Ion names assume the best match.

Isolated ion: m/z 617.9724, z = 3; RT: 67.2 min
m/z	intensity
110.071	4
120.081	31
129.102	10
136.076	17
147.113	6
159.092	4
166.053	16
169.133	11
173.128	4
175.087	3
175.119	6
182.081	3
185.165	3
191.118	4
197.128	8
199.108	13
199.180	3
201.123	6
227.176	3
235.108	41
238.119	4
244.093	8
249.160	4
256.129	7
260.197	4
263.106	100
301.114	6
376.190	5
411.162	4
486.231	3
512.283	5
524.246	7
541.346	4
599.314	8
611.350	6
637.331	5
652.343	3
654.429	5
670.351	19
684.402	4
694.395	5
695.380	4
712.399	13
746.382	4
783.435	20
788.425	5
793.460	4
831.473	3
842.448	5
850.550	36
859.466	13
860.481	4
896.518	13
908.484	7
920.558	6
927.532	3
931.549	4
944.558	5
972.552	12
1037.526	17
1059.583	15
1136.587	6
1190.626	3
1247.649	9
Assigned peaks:
b(2) 263.106
a(2) 235.108
imm. F 120.081
y(7) 783.435
y(6) 670.351
imm. Y 136.076
y(9) 1059.583
y(8) 896.518
y(1)-H2O 129.102
y(11) 1247.649
internal-NE 244.093
internal-NEG 301.114
y(1) 147.113
y(4) 512.283
imm. H 110.071
internal-GTHD 411.162
y(2) 260.197
internal-II 227.176
internal-II-CO 199.180
y(6)-H2O 652.343
y(10) 1190.626
What it could be:
- DFVNEGMYIIGTHDLK - very high, 99%
Modified residues: none; Calculated monoisotopic mass: 1850.8873 Da; Precursor error: +4.4 ppm; Bond coverage: 10 of 15; Measured neutral mass: 1850.895 Da; Order not shown by the fragments: D1-F2, V3-E5, G11-T12, H13-D14

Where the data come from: Digestion: trypsin. For these measurements the instrument was Orbitrap Exploris 480.